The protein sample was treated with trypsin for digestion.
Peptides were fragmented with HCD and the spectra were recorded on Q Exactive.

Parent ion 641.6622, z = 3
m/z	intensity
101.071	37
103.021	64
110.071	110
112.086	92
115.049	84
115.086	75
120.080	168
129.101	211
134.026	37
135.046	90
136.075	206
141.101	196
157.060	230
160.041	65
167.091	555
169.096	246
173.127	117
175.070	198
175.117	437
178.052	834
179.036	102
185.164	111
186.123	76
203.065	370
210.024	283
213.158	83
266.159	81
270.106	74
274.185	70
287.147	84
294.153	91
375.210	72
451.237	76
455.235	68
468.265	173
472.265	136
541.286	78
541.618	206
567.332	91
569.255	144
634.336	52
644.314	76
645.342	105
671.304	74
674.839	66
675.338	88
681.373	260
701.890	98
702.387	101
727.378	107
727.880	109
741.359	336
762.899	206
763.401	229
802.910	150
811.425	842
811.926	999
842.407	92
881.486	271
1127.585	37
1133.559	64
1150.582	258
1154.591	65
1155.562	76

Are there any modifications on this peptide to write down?
Yes. Modification(s): carbamidomethylation on H15.

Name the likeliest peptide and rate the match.
1) SDVPAFRPGDTVNVH(+57.02)VR (very likely)

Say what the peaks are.
175.117  y1
274.185  y2
468.265  y3
567.332  y4
681.373  y5
881.486  y7
1150.582  y10
727.378  y12²⁺
762.899  y13²⁺
811.425  y14²⁺
541.286  y14³⁺
203.065  b2
451.237  y3-NH3
1133.559  y10-NH3
802.910  y14-NH3²⁺
175.070  a2
270.106  int. PGD
375.210  int. AFR
472.265  int. PAFR
110.071  H immonium
112.086  R-NH3 immonium
120.080  F immonium
727.880  y12²⁺ iso1
763.401  y13²⁺ iso1
811.926  y14²⁺ iso1